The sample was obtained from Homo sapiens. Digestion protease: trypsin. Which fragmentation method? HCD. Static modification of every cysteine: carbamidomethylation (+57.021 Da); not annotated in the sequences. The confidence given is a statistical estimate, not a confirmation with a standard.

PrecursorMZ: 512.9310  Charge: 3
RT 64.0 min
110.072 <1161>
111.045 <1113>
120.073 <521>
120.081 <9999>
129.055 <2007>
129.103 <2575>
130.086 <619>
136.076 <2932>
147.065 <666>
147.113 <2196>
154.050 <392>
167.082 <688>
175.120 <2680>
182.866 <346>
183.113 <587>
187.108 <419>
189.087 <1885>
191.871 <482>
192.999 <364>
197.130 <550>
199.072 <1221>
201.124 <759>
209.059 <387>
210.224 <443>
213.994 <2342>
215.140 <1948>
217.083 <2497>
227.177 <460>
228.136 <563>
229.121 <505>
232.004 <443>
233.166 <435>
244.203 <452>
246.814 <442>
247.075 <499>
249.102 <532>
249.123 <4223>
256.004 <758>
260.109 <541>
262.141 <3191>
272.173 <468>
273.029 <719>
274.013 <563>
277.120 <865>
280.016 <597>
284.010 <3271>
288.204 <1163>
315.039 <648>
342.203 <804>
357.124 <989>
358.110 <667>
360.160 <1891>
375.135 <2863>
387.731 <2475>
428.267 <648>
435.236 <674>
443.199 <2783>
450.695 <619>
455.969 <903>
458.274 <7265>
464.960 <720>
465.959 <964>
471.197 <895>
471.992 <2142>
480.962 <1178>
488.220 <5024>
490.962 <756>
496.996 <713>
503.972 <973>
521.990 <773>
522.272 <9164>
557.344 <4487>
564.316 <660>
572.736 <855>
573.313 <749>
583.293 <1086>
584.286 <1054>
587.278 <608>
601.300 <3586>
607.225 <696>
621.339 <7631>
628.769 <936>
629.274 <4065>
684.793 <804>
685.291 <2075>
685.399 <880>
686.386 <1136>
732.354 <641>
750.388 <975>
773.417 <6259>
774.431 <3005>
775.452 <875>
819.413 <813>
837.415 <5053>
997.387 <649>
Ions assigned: 175.120: y1; 288.204: y2; 435.236: y3; 522.272: y4; 621.339: y5; 750.388: y6; 837.415: y7; 260.109: b2; 375.135: b3; 488.220: b4; 601.300: b5; 458.274: y4-CH4SO; 557.344: y5-CH4SO; 686.386: y6-CH4SO; 773.417: y7-CH4SO; 819.413: y7-H2O; 573.313: y10-NH3++; 357.124: b3-H2O; 358.110: b3-NH3; 471.197: b4-NH3; 583.293: b5-H2O; 342.203: int(DII); 360.160: int(MDI)
Assignment: QMDIIVSEVSM[Oxidation]IR
Confidence: 0.99
Alternatives: none found
Chemical formula: C64H113N17O22S2; Mass error: +1.6 ppm; Protein: DNA-directed RNA polymerase II subunit RPB2 (POLR2B, P30876); Position in protein: 593-605; Stretches of unproven order: Q1-M2